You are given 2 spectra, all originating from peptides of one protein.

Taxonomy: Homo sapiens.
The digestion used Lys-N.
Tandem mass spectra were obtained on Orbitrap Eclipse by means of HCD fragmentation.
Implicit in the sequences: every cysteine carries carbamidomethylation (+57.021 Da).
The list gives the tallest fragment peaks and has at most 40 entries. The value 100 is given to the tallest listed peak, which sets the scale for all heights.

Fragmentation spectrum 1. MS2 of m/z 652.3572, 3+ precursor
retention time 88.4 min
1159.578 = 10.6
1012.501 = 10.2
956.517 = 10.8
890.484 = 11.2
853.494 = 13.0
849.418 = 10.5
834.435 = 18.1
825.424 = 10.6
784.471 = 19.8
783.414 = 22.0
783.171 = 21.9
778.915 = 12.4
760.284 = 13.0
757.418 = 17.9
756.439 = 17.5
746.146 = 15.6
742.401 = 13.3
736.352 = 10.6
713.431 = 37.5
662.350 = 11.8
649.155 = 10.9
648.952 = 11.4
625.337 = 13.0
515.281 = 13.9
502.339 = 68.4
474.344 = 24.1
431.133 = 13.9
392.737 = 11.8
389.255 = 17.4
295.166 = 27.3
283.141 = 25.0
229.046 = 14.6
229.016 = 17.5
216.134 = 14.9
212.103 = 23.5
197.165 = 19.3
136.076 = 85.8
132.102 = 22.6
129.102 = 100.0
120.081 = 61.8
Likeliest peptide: KFLIPNASQAESKVFYL (0.99)
Identified fragments: 120.08 is Imm-F, 132.10 is y1, 136.08 is Imm-Y, 212.10 is int PN, 216.13 is int SK, 283.14 is int PNA, 295.17 is y2, 389.26 is b3, 392.74 is b7 2+, 474.34 is a4, 502.34 is b4, 713.43 is b6, 756.44 is y6, 757.42 is b14 2+, 784.47 is b7, 853.49 is b8-H2O, 956.52 is y8

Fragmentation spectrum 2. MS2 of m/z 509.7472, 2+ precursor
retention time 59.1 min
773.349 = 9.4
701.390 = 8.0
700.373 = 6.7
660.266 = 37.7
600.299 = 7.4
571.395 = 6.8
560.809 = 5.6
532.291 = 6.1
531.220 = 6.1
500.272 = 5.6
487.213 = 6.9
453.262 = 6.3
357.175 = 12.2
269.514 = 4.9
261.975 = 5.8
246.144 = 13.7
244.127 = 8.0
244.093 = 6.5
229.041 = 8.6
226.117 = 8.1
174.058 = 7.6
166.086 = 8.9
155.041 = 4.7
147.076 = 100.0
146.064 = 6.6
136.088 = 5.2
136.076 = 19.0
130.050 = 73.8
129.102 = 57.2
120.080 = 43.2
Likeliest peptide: (+42.01)-MDKNELVQ (0.99)
Identified fragments: 130.05 is y1-NH3, 146.06 is a1, 147.08 is y1, 174.06 is b1, 244.09 is int NE, 244.13 is int DK, 246.14 is y2, 357.18 is int NEL, 487.21 is int DKNE, 531.22 is b4, 660.27 is b5, 773.35 is b6

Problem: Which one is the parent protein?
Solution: 14-3-3 protein zeta/delta (YWHAZ, P63104).

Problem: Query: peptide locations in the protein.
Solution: MDKNELVQ (1-8), KFLIPNASQAESKVFYL (103-119).

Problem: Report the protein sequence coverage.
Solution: That is 25 of 245 residues, so 10%.